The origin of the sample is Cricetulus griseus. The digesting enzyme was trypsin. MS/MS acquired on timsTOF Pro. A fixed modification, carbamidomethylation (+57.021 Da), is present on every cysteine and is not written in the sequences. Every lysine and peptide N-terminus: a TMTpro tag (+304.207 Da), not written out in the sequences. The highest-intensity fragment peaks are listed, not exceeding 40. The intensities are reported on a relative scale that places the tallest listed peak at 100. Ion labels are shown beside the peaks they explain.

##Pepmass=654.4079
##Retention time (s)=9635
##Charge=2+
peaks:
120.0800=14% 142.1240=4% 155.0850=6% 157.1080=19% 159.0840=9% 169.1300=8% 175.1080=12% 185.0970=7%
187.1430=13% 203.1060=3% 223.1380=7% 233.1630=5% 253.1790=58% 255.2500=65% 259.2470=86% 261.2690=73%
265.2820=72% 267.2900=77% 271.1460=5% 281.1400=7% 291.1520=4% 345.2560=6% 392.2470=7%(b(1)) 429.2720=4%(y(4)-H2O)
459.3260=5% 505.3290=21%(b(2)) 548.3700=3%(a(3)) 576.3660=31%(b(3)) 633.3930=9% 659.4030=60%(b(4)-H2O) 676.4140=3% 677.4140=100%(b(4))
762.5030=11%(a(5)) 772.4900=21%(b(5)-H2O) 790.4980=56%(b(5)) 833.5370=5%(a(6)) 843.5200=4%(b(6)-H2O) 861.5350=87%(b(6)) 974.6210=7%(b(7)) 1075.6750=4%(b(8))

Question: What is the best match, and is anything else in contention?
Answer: SIATLAITTL [0.99]

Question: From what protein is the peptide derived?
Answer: Coatomer subunit gamma (Copg2, A0A9J7F3U9), residues 376 to 385; number of other genes with the same peptide: 3.